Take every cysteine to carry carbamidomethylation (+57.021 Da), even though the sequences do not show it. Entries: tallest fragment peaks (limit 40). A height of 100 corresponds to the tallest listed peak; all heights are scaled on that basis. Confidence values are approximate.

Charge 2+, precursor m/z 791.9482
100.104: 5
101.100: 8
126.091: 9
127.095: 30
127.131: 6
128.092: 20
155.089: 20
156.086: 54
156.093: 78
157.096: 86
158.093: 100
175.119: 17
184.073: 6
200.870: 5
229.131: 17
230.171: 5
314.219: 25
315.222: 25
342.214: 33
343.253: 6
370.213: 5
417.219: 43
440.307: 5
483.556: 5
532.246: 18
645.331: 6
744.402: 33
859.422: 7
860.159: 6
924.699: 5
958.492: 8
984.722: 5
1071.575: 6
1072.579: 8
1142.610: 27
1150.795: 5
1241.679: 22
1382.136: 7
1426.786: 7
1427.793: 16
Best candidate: [+43.0058]-GKLVAIVDVIDQNR
Assignment confidence: 0.99
Modified residues: carbamylation on the N-terminus; Molecular formula: C68H119N21O22; Monoisotopic mass: 1581.8839 Da; Share of listed intensity explained: 46%; Bonds covered: 11 of 13; Taxon: Homo sapiens; Observed mass: 1581.882 Da; Order taken from the database: G1-K2, Q12-N13
Interpreted peaks: 158.093 -> y1-NH3, 175.119 -> y1, 229.131 -> b2, 314.219 -> a3, 342.214 -> b3, 417.219 -> y3, 532.246 -> y4, 645.331 -> y5, 744.402 -> y6, 859.422 -> y7, 958.492 -> y8, 1071.575 -> y9, 1072.579 -> y9 M+1, 1142.610 -> y10, 1241.679 -> y11

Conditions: Origin (species): Homo sapiens. Acquired with HCD fragmentation.